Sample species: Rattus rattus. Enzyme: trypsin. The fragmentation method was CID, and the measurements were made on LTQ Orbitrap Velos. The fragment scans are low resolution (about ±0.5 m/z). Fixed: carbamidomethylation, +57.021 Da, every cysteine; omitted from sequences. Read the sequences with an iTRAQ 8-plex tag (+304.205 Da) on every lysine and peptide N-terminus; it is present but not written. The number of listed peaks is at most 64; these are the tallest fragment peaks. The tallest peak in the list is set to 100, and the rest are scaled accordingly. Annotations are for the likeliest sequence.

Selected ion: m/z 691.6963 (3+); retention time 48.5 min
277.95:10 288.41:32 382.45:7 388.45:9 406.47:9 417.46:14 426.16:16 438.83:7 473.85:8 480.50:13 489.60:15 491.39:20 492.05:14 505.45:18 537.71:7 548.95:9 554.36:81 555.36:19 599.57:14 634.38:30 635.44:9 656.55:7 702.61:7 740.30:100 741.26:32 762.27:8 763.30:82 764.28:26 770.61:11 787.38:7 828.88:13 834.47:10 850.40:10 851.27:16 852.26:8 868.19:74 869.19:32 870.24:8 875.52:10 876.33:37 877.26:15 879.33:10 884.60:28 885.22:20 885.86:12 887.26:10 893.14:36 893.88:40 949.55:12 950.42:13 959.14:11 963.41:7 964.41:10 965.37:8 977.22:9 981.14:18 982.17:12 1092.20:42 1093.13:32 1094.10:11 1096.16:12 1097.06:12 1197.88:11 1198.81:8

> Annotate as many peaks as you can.
288.41  y2
438.83  b5^2
491.39  y8^2
537.71  b7-H2O^2
548.95  y9^2
554.36  y4
555.36  y4 13C
599.57  y10^2
634.38  b3
635.44  b3 13C
702.61  b10^2
740.30  y6
741.26  y6 13C
763.30  b4
764.28  b4 13C
828.88  b12^2
834.47  y14^2
868.19  y7
869.19  y7 13C
876.33  b5
877.26  b5 13C
884.60  b13-H2O^2
893.88  b13^2
950.42  b14^2
963.41  y8-H2O

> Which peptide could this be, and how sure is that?
TVEELTDLQADHELR
Assignment confidence: almost certain

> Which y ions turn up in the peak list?
y2, y4, y6, y7, y8, y9, y10 and y14.

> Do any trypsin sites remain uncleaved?
No.

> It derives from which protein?
Cilia- and flagella-associated protein 418 (Cfap418, Q6AY71, Rattus norvegicus), residues 190 to 204.

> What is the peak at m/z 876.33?
m/z 876.33, ion b5, the first 5 residues (TVEEL), charge 1+.